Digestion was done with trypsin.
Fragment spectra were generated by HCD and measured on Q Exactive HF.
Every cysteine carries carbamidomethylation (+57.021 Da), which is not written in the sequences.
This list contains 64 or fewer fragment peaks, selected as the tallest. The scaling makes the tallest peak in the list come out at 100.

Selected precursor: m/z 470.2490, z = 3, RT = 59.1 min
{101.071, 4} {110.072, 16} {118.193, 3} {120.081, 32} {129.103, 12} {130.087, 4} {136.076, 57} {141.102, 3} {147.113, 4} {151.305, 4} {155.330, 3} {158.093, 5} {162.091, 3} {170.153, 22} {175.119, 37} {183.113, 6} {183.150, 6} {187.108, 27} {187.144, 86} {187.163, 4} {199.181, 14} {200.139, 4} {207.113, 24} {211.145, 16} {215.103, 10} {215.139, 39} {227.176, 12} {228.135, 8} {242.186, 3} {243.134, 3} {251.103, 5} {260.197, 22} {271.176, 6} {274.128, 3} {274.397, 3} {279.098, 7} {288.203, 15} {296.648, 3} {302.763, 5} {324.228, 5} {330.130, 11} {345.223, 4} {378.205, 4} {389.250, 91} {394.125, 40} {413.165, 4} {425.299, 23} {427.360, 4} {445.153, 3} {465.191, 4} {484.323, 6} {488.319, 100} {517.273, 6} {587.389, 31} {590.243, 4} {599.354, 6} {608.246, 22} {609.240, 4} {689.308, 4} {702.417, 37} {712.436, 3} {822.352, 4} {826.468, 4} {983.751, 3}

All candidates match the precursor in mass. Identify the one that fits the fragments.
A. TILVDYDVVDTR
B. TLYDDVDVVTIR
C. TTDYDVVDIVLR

B = TLYDDVDVVTIR.

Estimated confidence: 99%
Fragment matches: y4 (488.319); y3 (389.250); a2 (187.144); Imm-Y (136.076); int YDD (394.125); b2 (215.139); y1 (175.119); y6 (702.417); y5 (587.389); int DV-CO (187.108); y2 (288.203); int DDV (330.130); int DV (215.103); int YD (279.098); y2-NH3 (271.176); y1-NH3 (158.093); int YD-CO (251.103); b7 (822.352); b5-H2O (590.243); b3 (378.205); b6-H2O (689.308); int DDVD (445.153)